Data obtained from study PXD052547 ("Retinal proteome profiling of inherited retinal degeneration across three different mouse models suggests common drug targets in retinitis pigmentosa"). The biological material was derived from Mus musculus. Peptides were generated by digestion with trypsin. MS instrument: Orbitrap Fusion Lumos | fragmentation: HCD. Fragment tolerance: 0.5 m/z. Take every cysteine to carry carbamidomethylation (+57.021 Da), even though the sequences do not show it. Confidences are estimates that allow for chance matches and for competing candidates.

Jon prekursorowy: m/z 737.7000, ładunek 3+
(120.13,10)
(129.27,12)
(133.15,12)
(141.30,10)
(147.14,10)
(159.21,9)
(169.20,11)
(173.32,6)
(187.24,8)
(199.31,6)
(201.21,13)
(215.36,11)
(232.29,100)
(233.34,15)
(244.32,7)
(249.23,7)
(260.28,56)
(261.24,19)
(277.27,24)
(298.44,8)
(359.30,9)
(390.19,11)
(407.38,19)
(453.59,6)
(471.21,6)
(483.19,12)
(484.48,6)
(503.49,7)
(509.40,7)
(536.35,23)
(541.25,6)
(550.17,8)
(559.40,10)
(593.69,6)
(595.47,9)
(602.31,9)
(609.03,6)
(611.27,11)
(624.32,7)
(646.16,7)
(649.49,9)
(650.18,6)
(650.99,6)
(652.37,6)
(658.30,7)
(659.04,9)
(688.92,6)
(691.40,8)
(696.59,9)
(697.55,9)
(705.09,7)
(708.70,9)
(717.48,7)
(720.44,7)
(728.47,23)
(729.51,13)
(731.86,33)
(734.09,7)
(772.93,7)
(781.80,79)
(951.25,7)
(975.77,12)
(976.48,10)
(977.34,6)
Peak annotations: 120.13 is Imm-F; 129.27 is y1-H2O; 133.15 is a1; 147.14 is y1; 232.29 is a2; 244.32 is y2-NH3; 260.28 is b2; 359.30 is y6²⁺; 407.38 is b3; 503.49 is y4; 536.35 is b4; 602.31 is y5; 649.49 is b5; 717.48 is y6; 728.47 is b6-H2O; 729.51 is b6-H2O M+1; 731.86 is prec-H2O³⁺; 781.80 is y14²⁺
Top candidate: CVFELPAEN[+0.9840]AKPHDVEINK
Probability: 0.75
Close rivals: CVFELPAENAKPHDVEINK selected as M+1, probability 0.10